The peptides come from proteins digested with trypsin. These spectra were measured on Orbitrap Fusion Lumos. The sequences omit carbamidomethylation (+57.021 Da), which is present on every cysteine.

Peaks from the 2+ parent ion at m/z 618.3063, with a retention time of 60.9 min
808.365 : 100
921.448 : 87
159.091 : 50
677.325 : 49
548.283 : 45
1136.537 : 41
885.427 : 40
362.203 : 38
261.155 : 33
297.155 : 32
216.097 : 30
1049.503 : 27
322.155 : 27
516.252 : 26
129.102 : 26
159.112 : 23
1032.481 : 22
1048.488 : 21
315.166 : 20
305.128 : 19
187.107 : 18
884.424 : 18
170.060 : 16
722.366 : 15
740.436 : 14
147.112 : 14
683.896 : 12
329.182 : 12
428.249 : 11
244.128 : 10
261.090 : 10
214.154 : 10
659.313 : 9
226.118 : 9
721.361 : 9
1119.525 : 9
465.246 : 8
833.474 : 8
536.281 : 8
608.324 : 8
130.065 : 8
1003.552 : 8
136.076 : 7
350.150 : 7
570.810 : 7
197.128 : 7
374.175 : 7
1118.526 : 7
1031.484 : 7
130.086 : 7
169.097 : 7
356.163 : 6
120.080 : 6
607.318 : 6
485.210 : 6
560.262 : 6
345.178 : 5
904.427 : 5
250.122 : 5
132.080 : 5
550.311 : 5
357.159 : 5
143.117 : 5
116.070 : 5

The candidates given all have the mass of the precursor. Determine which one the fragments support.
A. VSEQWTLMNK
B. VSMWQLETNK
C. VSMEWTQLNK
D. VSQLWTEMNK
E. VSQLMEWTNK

(E)
Matched ions (b and y): 5 for A, 6 for B, 5 for C, 9 for D and 12 for E.

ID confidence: 0.99
Annotated peaks: y6 (808.365); y7 (921.448); W immonium (159.091); y5 (677.325); y4 (548.283); y9 (1136.537); y3 (362.203); y2 (261.155); b3-H2O (297.155); int. SQ (216.097); y8 (1049.503); y8-H2O++ (516.252); y1-H2O (129.102); a2 (159.112); y8-NH3 (1032.481); b3 (315.166); b2 (187.107); y1 (147.112); int. SQL (329.182); b4 (428.249); y2-NH3 (244.128); int. ME (261.090); y5-H2O (659.313); y9-H2O 13C (1119.525); int. LME (374.175); y9-H2O (1118.526); y1-NH3 (130.086); b2-H2O (169.097); int. LME-H2O (356.163); y9-NH3++ (560.262); y3-NH3 (345.178); y7-NH3 (904.427)
Apparently also in the isolation window: WYYNAAGFNK [z=2] - b2 (350.150); y4 (465.246); y5 (536.281); y6 (607.318); y7 (721.361); y8 (884.424)